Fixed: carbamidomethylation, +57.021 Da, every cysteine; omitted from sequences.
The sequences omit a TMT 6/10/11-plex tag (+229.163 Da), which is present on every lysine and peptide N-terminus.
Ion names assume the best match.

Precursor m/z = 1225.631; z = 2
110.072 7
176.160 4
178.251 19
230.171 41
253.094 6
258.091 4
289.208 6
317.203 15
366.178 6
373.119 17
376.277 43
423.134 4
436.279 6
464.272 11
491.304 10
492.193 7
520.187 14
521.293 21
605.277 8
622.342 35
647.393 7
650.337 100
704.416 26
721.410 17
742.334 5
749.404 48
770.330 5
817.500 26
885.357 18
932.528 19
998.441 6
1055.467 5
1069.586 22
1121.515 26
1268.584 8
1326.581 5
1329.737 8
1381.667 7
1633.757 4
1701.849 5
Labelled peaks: 650.34 [b4], 749.40 [b5], 376.28 [y1], 230.17 [whole tag], 622.34 [a4], 1121.52 [b8], 704.42 [y5], 817.50 [y6], 1069.59 [y8], 521.29 [b3], 932.53 [y7], 721.41 [a5], 373.12 [int PCD], 317.20 [b1], 520.19 [int PCDF], 464.27 [b2], 491.30 [y2], 1268.58 [b9], 1329.74 [y10], 1381.67 [b10], 647.39 [y4], 110.07 [immonium H], 436.28 [a2], 289.21 [a1], 366.18 [int LHD], 253.09 [int HD], 770.33 [int PCDFLH], 1701.85 [y13], 1633.76 [b12], 258.09 [int PC], 423.13 [int CDF]
Match: SFGEVPCDFLHDIGGVDK
Reliability: near certain, 99%
Modified residues: only the fixed ones; Share of listed intensity explained: 88%; Cleavages seen: 14 of 17; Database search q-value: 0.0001; Species: Desulfitobacterium hafniense

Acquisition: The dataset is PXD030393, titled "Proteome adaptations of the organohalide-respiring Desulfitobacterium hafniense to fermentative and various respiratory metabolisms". The sample was taken from Desulfitobacterium hafniense DCB-2. Experimental condition: strain: DCB-2; material: cells; extract: OFF-Gel peptide fraction; fraction: 01. Proteins were cut into peptides with trypsin. The instrument was Orbitrap Fusion Lumos, and the fragmentation method was HCD.